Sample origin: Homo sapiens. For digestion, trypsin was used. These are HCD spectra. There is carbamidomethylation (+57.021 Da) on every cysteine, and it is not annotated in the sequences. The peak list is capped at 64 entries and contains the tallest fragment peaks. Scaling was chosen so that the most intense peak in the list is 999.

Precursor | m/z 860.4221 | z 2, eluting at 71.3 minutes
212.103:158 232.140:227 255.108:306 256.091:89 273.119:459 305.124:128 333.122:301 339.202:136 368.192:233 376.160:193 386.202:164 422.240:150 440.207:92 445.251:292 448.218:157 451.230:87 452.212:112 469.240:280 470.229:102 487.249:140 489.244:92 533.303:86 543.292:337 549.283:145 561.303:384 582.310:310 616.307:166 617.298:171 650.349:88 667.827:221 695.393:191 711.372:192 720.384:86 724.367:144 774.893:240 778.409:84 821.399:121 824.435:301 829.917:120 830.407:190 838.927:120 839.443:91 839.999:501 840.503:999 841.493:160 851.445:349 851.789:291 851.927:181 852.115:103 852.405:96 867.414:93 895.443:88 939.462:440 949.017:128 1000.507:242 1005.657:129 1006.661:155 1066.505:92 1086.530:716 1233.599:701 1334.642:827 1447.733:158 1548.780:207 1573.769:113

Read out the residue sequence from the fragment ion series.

For the precursor at m/z 860.4221 in charge state 2+, the neutral mass is 1718.830 Da.

Take water plus a proton (19.018) as the start and read the y series from the C-terminus:
y2 232.140: +213.122 = maybe G + R, or N + V; order not shown
y4 445.251: +213.111 = maybe G + R, or N + V; order not shown
y5 582.310: +137.059 = H
y6 695.393: +113.083 = L/I
y7 824.435: +129.042 = E
y8 939.462: +115.027 = D
y9 1086.530: +147.068 = F
y10 1233.599: +147.069 = F
y11 1334.642: +101.043 = T
y12 1447.733: +113.091 = L/I
y13 1548.780: +101.047 = T
From the final y ion to the whole peptide (MH+): 171.06 = maybe G + N; order not shown

b series, N-terminal end first, starting from the mass of a proton (1.007):
b ion 273.119: +272.112 = an open gap
b ion 386.202: +113.083 = L/I
b ion 487.249: +101.047 = T

What the steps support is <171.06>TLTFFDELH<213.111><213.122>; they leave the rest open. L is written for L/I.

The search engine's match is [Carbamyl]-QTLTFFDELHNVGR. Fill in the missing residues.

171.06 Da is [Carbamyl]-Q, whose residues add up to 171.064.
213.111 Da is NV, whose residues add up to 213.111.
213.122 Da is GR, whose residues add up to 213.123.
Total: 1718.838 Da calculated, 1718.830 Da from the precursor.

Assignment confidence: 99%
Ion assignments: y(2) 232.140; y(4) 445.251; y(5) 582.310; y(6) 695.393; y(7) 824.435; y(8) 939.462; y(9) 1086.530; y(10) 1233.599; y(10)(2+) 617.298; y(11) 1334.642; y(11)(2+) 667.827; y(12) 1447.733; y(12)(2+) 724.367; y(13) 1548.780; y(13)(2+) 774.893; b(2) 273.119; b(3) 386.202; b(4) 487.249; b(2)-H2O 255.108; b(2)-NH3 256.091; b(3)-H2O 368.192; b(4)-H2O 469.240; b(5)-H2O 616.307